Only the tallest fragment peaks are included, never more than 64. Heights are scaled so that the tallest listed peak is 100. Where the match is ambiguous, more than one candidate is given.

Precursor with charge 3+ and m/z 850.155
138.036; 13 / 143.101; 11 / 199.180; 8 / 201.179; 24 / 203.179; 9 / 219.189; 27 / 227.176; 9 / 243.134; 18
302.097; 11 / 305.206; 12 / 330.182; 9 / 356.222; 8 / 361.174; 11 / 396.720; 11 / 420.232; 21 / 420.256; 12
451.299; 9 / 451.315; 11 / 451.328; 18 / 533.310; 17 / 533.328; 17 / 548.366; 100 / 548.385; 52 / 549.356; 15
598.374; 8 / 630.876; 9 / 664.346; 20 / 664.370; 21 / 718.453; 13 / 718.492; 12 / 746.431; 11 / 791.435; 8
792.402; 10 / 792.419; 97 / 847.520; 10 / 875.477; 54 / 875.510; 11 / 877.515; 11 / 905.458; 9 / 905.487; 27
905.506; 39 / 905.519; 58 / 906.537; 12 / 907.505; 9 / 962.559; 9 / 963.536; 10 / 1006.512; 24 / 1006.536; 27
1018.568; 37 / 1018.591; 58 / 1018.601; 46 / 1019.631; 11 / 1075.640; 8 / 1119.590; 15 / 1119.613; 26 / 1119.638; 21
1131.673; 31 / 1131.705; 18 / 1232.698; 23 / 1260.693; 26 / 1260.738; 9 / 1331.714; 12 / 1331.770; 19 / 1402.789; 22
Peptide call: [iTRAQ8plex]-DLMQLLLEAAAIDEGLPK[iTRAQ8plex] 99%
Modified residues: an iTRAQ 8-plex tag on the N-terminus and an iTRAQ 8-plex tag on K18
Formula: C100[13C]14H194N26[15N]2O34S
Monoisotopic mass: 2547.4443 Da
Matched intensity: 36%
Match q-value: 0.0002
Observed mass: 2547.443 Da
Residues whose order the peaks leave open: E14-L16
Matched peaks: DEG internal (302.10), b1 (420.23), y1 (451.32), b2 (533.33), y2 (548.37), b3 (664.37), b4 (792.42), y5 (847.52), a5 (877.52), b5 (905.51), y6 (962.56), b6 (1018.59), y7 (1075.64), b7 (1131.67), b8 (1260.74), b9 (1331.77), b10 (1402.79)

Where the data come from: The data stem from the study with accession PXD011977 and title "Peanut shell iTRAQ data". Species: Arachis hypogaea. Experimental condition: run type: fraction series; material: shell; extract: high-pH reversed-phase peptide fraction; itraq channels: mixed treatment conditions. The proteins had been digested by trypsin. Mass spectrometer used: TripleTOF 5600.